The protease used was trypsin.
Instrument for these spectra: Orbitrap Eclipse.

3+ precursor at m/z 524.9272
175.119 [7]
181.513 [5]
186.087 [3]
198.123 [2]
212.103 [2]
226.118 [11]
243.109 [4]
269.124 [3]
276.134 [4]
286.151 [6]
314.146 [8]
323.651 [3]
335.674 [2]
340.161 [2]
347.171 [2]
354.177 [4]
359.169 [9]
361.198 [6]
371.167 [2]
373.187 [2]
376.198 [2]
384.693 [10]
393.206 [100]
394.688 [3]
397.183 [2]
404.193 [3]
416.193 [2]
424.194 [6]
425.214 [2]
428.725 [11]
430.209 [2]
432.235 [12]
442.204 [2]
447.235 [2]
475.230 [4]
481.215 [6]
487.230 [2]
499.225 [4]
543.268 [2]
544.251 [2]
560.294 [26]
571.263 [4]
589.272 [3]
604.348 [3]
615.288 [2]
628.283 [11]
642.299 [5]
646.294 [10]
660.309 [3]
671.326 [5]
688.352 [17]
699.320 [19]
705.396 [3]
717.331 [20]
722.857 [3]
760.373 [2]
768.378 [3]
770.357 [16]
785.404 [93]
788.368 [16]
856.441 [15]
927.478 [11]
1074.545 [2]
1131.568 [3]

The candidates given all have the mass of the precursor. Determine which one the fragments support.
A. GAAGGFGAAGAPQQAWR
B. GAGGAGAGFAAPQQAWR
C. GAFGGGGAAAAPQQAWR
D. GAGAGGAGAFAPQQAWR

B
Counting the matched b and y ions gives 15 for A, 22 for B, 15 for C and 19 for D.

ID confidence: almost certain, 99%
Ions assigned:
ion	m/z
y6++	393.206
y6	785.404
y4	560.294
b10	717.331
b10-H2O	699.320
y5	688.352
b11	788.368
b11-H2O	770.357
y7	856.441
y3	432.235
y8	927.478
y7++	428.725
b9-H2O	628.283
internal-PQ	226.118
y6-NH3++	384.693
b9	646.294
b5	314.146
y1	175.119
y2	361.198
b8-H2O	481.215
a5	286.151
b7-H2O	424.194
y5-NH3	671.326
b8	499.225
internal-PQQ	354.177
internal-AGF	276.134
b4	243.109
y6-NH3	768.378
y10	1131.568
y15++	722.857
b3	186.087
internal-PQ-CO	198.123
b7	442.204
b6	371.167
internal-AGFA	347.171
y9	1074.545
a11	760.373
y4-NH3	543.268
internal-APQQ	425.214